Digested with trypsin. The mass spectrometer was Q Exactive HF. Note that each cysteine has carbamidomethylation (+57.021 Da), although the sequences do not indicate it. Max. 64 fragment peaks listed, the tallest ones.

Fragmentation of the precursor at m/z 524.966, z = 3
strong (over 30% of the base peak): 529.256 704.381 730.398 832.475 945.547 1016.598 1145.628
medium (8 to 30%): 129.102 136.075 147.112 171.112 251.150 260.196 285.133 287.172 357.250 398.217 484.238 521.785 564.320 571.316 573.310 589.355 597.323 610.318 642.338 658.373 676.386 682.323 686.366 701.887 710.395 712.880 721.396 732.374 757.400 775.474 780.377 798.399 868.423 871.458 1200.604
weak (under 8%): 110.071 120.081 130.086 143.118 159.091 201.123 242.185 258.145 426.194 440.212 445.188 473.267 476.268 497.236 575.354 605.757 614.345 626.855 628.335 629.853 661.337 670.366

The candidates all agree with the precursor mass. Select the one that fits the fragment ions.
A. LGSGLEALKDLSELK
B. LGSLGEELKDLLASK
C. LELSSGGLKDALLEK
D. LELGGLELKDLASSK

LGSGLEALKDLSELK (A).

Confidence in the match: 0.99
Peak assignments:
129.102 y1-18
130.086 y1-17
143.118 a2
147.112 y1
171.112 b2
201.123 int LS
242.185 y2-18
258.145 b3
260.196 y2
445.188 int DLSE
476.268 y4
564.320 y10-18^2
589.355 y5
610.318 b7-18
628.335 b7
658.373 y12^2
686.366 y6-18
701.887 y13^2
704.381 y6
721.396 y14-18^2
730.398 y14^2
832.475 y7
945.547 y8
1016.598 y9
1145.628 y10